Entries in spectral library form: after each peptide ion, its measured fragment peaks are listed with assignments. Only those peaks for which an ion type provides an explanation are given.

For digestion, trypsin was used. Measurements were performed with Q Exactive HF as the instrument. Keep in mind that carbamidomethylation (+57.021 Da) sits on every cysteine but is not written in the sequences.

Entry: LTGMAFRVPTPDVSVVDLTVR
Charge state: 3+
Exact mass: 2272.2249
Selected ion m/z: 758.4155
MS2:
  120.0808/30 = imm(F)
  159.0766/4 = int TG
  171.1130/8 = int PT-CO
  173.1286/6 = int TV-CO
  175.1190/22 = y(1)
  181.0976/4 = int PT-H2O
  185.0931/6 = int PD-CO
  187.1439/53 = a(2)
  197.1281/12 = b(2)-H2O
  199.1076/9 = int PT
  201.1238/6 = int TV
  213.0870/38 = int PD
  215.1391/33 = b(2)
  254.1500/29 = b(3)-H2O
  272.1603/17 = b(3)
  290.1165/5 = int TGM
  312.1532/11 = int PDV
  361.1563/4 = int TGMA
  375.2361/6 = y(3)
  488.3200/48 = y(4)
  600.3409/9 = y(11)++
  603.3469/40 = y(5)
  702.4158/67 = y(6)
  777.4112/13 = b(7)
  801.4825/30 = y(7)
  826.9744/5 = y(15)++
  827.4745/9 = y(15)++ isotope
  876.4810/17 = b(8)
  884.4628/12 = b(17)-H2O++
  888.5154/72 = y(8)
  900.5055/23 = y(16)++
  901.0054/28 = y(16)++ isotope
  936.0226/44 = y(17)++
  987.5845/29 = y(9)
  1001.5443/12 = y(18)++
  1021.0544/6 = y(19)-H2O++
  1021.5613/10 = y(19)-H2O++ isotope
  1030.0565/100 = y(19)++
  1046.5759/12 = a(10)
  1056.5765/7 = b(10)-H2O
  1057.5597/4 = b(10)-NH3
  1071.5837/8 = y(20)-H2O++
  1072.0620/6 = y(20)-NH3++
  1074.5760/41 = b(10)
  1080.5837/38 = y(20)++
  1085.5813/6 = y(10)-NH3
  1102.6118/16 = y(10)
  1199.6626/33 = y(11)
  1286.6514/15 = b(12)
  1397.7563/13 = y(13)
Probability: 99%

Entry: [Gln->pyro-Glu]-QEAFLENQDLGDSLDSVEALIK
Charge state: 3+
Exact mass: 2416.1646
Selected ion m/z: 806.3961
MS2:
  120.0809/100 = imm(F)
  129.1027/7 = y(1)-H2O
  130.0865/6 = y(1)-NH3
  147.1133/11 = y(1)
  157.1342/2 = int AL-CO
  171.1129/4 = int LG
  173.1287/8 = int SL-CO
  185.1290/2 = int AL
  187.1085/2 = int SV
  201.1241/9 = int SL
  203.0680/3 = int DS
  213.0871/2 = a(2)
  226.0828/4 = int EN-H2O
  229.1185/4 = int DL
  233.1649/4 = int FL-CO
  241.0826/5 = b(2)
  243.1089/7 = int NQ
  243.1357/7 = int LE
  244.0920/3 = int EN
  260.1982/10 = y(2)
  261.1588/3 = int FL
  284.1252/7 = a(3)
  312.1194/18 = b(3)
  314.1727/3 = int EAL
  316.1519/4 = int DSL
  357.1782/5 = int LEN
  358.1377/6 = int NQD
  373.2782/4 = y(3)
  390.2000/4 = int FLE
  431.1913/23 = a(4)
  444.3214/8 = y(4)
  459.1875/37 = b(4)
  487.1798/5 = int ENQD
  572.2675/11 = b(5)
  573.3682/12 = y(5)
  672.4341/6 = y(6)
  701.3079/3 = b(6)
  759.4733/13 = y(7)
  874.4913/39 = y(8)
  943.4196/3 = b(8)
  987.5721/9 = y(9)
  1074.6068/7 = y(10)
  1189.6327/6 = y(11)
  1228.6639/3 = y(12)-H2O
  1229.6329/3 = y(12)-NH3
  1246.6538/18 = y(12)
  1474.7592/4 = y(14)
Probability: 99%

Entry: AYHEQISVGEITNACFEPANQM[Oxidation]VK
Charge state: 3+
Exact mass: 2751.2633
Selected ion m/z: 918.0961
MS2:
  120.0817/9 = imm(F)
  130.0863/8 = y(1)-NH3
  133.0434/13 = imm(C(cam))
  136.0757/10 = imm(Y)
  147.1128/11 = y(1)
  215.1408/9 = int IT
  232.0764/9 = int AC
  246.1822/9 = y(2)
  393.2177/12 = y(3)
  402.2059/17 = y(7)++
  501.2149/8 = b(4)
  629.2669/23 = b(5)
  664.8304/19 = b(12)++
  742.3527/32 = b(6)
  757.3700/15 = b(14)++
  803.4109/100 = y(7)
  811.3804/15 = b(7)-H2O
  829.3873/18 = b(7)
  910.4410/26 = b(8)-H2O
  914.4396/14 = y(8)-H2O
  928.4403/17 = b(8)
  932.4590/20 = y(8)
  985.4893/10 = b(9)
  1015.5175/17 = y(9)-CH4SO
  1079.5182/18 = y(9)
  1114.5144/47 = b(10)
  1227.6127/20 = b(11)
  1239.5547/19 = y(10)
  1310.6318/12 = b(12)-H2O
  1424.6351/13 = y(12)
  1513.7388/12 = b(14)
Probability: 99%